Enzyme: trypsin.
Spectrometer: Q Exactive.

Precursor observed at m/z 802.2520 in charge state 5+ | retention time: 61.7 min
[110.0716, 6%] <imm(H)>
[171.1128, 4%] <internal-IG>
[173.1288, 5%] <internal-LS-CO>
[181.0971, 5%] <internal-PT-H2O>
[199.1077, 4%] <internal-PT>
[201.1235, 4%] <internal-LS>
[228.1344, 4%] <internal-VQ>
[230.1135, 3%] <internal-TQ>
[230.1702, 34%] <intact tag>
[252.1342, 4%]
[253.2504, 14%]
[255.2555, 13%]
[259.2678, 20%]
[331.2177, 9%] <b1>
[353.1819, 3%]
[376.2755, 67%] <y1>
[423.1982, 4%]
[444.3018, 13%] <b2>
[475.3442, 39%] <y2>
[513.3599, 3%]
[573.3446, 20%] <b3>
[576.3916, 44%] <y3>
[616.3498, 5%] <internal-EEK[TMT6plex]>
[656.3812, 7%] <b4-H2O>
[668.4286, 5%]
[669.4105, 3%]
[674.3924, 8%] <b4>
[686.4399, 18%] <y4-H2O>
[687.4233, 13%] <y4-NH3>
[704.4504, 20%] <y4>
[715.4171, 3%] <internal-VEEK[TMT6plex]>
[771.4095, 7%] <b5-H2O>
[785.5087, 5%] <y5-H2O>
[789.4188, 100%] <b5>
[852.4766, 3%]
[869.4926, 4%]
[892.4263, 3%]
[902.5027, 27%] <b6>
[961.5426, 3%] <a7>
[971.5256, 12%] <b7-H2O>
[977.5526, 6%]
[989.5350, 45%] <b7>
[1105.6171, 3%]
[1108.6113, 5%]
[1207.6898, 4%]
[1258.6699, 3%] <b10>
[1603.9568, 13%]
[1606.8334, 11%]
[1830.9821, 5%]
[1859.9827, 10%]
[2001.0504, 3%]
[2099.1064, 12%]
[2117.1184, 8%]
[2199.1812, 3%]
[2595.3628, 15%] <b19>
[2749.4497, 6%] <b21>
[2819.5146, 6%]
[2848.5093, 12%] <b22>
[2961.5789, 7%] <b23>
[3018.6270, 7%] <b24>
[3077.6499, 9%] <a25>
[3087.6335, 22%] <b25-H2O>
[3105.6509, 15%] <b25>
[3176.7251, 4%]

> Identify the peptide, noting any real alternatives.
* [TMT6plex]-TIETDLSPTATQQQHVEEK[TMT6plex]PGVIGSVVQTVK[TMT6plex] [high]